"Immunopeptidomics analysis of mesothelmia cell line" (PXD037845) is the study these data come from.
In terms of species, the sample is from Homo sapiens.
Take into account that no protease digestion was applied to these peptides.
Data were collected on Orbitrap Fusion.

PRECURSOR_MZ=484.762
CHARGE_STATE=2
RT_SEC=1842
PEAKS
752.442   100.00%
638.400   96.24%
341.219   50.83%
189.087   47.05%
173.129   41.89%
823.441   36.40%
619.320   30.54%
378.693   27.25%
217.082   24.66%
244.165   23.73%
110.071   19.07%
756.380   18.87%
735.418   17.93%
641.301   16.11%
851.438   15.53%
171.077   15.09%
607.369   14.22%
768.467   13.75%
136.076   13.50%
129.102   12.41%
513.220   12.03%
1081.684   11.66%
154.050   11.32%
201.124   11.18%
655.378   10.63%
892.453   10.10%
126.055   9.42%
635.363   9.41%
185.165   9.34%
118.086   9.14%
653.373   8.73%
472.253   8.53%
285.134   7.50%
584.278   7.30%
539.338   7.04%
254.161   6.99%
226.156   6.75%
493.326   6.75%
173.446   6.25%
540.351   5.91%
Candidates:
* SENPRGPLV (firm, 99%)
PTMs: none
Calculated monoisotopic mass: 967.5087 Da
Share of listed intensity explained: 47%
Bonds covered: 5 of 8
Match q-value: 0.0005
Residues whose order the peaks leave open: S1-E2, P4-R5, P7-L8
Identified fragments:
- 118.086: y1
- 189.087: a2
- 217.082: b2
- 254.161: internal PR
- 584.278: b5
- 638.400: y6
- 641.301: b6
- 735.418: y7-NH3
- 752.442: y7
- 823.441: a8
- 851.438: b8
Likely co-fragmented peptide: SILDAKPPK [z=2] - b2 201.124, y2 244.165, y3 341.219, y5 540.351, y6 655.378, y7 768.467